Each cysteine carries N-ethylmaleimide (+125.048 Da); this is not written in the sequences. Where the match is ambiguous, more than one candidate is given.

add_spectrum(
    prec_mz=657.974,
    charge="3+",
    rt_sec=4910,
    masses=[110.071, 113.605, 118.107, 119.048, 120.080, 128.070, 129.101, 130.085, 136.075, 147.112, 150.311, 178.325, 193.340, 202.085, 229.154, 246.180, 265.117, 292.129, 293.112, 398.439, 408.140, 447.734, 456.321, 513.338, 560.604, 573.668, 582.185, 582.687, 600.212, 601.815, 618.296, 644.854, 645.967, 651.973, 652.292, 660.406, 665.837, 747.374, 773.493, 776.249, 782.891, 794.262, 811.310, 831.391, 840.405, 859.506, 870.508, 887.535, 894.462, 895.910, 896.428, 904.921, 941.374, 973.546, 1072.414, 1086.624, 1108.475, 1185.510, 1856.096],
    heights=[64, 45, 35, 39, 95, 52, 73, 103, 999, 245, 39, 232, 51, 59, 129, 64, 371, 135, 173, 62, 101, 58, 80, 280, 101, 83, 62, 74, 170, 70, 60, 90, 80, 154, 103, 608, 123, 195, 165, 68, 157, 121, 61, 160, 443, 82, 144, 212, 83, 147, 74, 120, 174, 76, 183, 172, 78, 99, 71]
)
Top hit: unknown
Measured neutral mass: 1970.900 Da

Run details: The study's record names Yarrowia lipolytica and Rhodotorula toruloides. Digestion protease: trypsin. Fragmentation by HCD.